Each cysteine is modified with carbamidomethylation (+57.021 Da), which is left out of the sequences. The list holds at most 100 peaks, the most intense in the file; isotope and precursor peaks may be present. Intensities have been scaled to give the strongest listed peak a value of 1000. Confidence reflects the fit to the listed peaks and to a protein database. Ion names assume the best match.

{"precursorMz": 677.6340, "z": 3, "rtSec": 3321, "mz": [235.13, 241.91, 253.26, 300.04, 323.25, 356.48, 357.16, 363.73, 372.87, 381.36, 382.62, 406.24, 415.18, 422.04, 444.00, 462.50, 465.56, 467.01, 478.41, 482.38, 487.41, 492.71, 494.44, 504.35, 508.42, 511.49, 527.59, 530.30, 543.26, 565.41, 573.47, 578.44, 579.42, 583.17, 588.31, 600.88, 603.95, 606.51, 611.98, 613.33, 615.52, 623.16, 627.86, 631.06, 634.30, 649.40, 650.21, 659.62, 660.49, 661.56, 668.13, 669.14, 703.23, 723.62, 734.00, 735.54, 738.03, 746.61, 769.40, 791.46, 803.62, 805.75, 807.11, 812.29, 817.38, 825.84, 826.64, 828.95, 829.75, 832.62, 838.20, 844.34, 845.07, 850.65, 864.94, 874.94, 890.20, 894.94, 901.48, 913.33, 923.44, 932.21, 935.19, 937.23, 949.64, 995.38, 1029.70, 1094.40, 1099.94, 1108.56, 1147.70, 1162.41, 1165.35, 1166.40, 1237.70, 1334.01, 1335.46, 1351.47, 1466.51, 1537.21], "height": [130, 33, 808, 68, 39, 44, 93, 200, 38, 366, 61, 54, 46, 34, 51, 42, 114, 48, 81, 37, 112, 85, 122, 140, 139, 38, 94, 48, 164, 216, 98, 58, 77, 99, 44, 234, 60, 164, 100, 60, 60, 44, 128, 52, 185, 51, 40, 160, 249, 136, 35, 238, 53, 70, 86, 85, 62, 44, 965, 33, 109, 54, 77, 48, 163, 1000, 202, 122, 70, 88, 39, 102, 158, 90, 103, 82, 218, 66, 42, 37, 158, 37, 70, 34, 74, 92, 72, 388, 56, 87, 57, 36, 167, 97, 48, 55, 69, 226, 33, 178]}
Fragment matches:
253.26 → y2
381.36 → y3
494.44 → y4
565.41 → y5
543.26 → b5
844.34 → b8
1094.40 → b10
1165.35 → b11
583.17 → b11 2+
1351.47 → b12
1466.51 → b13
734.00 → b13 2+
769.40 → b14 2+
825.84 → b15 2+
890.20 → b16 2+
235.13 → y2-H2O
913.33 → b9-H2O
1166.40 → b11 M+1
Ranked matches:
* WADAVGDESYAWDALQPH 0.99
Modifications: none; Chemical formula: C92H123N23O30; Error: -0.2 ppm; Explained intensity: 43%; Cleavages seen: 9 of 17; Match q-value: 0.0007; Measured neutral mass: 2029.880 Da

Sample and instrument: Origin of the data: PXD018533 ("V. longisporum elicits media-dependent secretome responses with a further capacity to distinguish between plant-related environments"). Organism(s): Verticillium longisporum. Sample details: strain: Vl43; material: culture supernatant (exoproteome); medium: simulated xylem medium; time: 4 days in test medium after 4 days pre-culture. Proteins were subjected to digestion with trypsin. Instrument: LTQ Orbitrap Velos, CID. Fragment m/z values are accurate only to about 0.5.